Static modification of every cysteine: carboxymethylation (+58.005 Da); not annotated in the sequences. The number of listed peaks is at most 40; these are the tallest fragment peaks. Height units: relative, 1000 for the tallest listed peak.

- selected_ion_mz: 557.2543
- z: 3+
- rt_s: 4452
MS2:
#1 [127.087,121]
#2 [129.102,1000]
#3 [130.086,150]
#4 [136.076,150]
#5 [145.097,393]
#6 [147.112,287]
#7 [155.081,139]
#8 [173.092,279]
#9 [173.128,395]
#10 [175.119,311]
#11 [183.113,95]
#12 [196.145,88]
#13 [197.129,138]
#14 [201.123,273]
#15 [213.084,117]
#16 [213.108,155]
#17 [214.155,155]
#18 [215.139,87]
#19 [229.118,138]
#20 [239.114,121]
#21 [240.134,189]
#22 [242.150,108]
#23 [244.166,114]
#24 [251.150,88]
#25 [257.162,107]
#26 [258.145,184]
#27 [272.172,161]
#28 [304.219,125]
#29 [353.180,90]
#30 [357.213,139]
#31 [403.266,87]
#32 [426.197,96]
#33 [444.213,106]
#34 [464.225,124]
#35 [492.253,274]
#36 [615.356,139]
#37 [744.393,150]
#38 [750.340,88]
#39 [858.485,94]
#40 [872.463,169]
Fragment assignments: y1 (175.119), y4 (492.253), immonium Y (136.076), b5 (464.225), b2 (239.114), y6 (750.340)
Possible identities:
1. HTPAGPETEEEPYGR [90%]
Mods: none
Calculated mass: 1668.7380 Da
Backbone bonds with an ion: 5 of 14
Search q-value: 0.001
Source protein: Metaxin-1 (MTX1, A0A5F4W981)
Location: 407-421
Measured neutral mass: 1668.741 Da

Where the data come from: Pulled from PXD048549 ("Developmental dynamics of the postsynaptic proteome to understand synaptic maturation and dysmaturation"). The study covers Callithrix jacchus and Mus musculus. Enzyme used for proteolysis: trypsin. Recorded with HCD fragmentation (instrument: Q Exactive HF-X).